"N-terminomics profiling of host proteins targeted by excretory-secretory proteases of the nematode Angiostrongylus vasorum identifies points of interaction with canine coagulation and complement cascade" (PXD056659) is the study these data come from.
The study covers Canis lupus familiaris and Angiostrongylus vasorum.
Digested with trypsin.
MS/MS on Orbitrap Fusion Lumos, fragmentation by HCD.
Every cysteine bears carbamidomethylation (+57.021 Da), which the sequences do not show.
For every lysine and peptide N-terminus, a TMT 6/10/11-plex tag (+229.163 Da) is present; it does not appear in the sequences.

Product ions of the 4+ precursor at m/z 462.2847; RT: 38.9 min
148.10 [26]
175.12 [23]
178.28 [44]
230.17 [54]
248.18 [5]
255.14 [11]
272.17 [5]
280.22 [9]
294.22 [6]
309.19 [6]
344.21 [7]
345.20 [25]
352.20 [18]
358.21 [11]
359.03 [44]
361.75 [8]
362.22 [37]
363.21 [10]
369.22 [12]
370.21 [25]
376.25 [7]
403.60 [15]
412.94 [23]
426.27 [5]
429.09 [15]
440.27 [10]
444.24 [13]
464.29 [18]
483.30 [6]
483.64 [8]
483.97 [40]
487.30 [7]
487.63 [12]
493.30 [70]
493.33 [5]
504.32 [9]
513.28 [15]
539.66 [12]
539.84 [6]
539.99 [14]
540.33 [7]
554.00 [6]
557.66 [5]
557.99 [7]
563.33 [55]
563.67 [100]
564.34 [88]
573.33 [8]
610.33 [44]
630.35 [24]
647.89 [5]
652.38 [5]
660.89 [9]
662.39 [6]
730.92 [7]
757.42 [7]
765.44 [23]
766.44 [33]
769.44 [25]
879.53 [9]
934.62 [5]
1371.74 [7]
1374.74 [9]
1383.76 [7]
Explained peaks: 175.12 is y1; 230.17 is whole tag; 255.14 is y2-NH3; 272.17 is y2; 294.22 is b1++; 352.20 is y3-NH3; 369.22 is y3; 412.94 is b4+++; 440.27 is b3++; 464.29 is b6+++; 493.30 is b7+++; 513.28 is y5; 610.33 is y6; 630.35 is y9++; 879.53 is b3
What it could be:
- KYEKPGSPPR | 0.99
Modified residues: only the fixed ones
Monoisotopic mass: 1845.1081 Da
Precursor mass error: +0.9 ppm
Explained intensity: 28%
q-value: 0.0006
Order not shown by the fragments: Y2-E3